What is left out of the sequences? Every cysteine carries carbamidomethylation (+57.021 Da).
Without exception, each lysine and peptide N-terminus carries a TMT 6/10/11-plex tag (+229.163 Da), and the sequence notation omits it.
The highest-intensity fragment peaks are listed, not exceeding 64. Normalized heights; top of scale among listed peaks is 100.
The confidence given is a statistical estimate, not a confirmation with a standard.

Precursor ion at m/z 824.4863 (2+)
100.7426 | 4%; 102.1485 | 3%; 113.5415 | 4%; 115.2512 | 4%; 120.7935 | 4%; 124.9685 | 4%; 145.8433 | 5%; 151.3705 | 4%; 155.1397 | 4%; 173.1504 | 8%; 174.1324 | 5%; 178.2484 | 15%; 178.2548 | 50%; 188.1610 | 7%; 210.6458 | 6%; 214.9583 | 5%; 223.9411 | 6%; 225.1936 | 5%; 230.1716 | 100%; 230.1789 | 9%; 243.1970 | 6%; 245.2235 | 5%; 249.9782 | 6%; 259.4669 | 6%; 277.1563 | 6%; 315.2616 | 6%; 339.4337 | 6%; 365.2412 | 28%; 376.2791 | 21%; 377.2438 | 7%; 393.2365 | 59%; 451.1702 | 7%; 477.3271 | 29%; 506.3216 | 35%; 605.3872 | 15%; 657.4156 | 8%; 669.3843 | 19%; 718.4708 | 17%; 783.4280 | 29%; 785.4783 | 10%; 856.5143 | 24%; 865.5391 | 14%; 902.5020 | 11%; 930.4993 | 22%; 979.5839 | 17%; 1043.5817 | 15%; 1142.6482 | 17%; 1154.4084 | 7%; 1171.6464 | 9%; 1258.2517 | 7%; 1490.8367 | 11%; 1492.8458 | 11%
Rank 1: YIYNFLQTK
Probability: 99%
Modifications: only the fixed ones
Cleavages seen: 8 of 8
Observed mass: 1646.958 Da
Specificity: one end was not made by the enzyme
Fragment annotation: {"whole tag": 230.1716, "internal IY": 277.1563, "a1": 365.2412, "y1": 376.2791, "b1": 393.2365, "y2": 477.3271, "b2": 506.3216, "y3": 605.3872, "b3": 669.3843, "y4": 718.4708, "b4": 783.4280, "y5": 865.5391, "a5": 902.5020, "b5": 930.4993, "y6": 979.5839, "b6": 1043.5817, "y7": 1142.6482, "b7": 1171.6464}

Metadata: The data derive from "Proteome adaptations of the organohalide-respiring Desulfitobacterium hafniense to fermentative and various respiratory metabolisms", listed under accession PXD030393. Derived from Desulfitobacterium hafniense DCB-2. Sample details: strain: DCB-2; material: cells; extract: OFF-Gel peptide fraction; fraction: 12. The proteins had been digested by trypsin. Instrument: Orbitrap Fusion Lumos; fragmentation: HCD.